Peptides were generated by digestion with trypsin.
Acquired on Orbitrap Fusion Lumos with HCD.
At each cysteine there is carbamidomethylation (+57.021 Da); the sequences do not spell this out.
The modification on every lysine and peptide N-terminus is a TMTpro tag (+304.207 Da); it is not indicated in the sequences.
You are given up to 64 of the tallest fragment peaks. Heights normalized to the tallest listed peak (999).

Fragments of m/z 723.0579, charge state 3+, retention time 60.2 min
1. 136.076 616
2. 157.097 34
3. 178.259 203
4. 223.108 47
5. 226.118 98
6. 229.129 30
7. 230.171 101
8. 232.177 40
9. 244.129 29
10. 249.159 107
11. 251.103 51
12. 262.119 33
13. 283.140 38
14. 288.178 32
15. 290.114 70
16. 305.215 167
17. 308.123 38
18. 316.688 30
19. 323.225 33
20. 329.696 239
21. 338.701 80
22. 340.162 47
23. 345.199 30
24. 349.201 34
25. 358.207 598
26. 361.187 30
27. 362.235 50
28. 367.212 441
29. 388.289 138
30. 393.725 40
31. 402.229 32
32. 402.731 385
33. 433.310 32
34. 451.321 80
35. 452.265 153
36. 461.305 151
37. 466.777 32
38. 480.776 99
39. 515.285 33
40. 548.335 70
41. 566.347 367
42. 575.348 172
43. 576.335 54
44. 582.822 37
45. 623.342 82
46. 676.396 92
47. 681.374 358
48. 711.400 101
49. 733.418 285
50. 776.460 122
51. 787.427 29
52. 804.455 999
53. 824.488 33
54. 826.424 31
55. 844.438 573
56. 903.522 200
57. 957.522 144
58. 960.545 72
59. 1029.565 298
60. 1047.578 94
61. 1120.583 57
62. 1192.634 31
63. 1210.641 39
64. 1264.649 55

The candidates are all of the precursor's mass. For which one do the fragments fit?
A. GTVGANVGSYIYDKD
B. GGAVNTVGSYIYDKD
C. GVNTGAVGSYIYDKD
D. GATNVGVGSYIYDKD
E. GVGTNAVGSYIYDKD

Final answer: C, GVNTGAVGSYIYDKD. Compare the matched b and y ions: 12 for A, 12 for B, 16 for C, 12 for D and 14 for E.

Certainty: confident
Identified fragments: 566.347 [y2 +KD], 681.374 [y3 +D], 844.438 [y4 +Y], 957.522 [y5 +I], 1120.583 [y6 +Y], 1264.649 [y8 +GS], 362.235 [b1 +G], 461.305 [b2 +V], 575.348 [b3 +N], 676.396 [b4 +T], 733.418 [b5 +G], 804.455 [b6 +A], 903.522 [b7 +V], 960.545 [b8 +G], 1047.578 [b9 +S], 1210.641 [b10 +Y], 548.335 [y2-H2O], 826.424 [y4-H2O], 787.427 [b6-NH3], 1029.565 [b9-H2O], 1192.634 [b10-H2O], 433.310 [a2], 776.460 [a6], 157.097 [internal VG], 223.108 [internal SY-CO], 226.118 [internal VGS-H2O], 244.129 [internal VGS], 251.103 [internal SY], 290.114 [internal GSY-H2O], 308.123 [internal GSY], 711.400 [internal YDK], 824.488 [internal IYDK], 136.076 [Imm-Y], 305.215 [whole tag]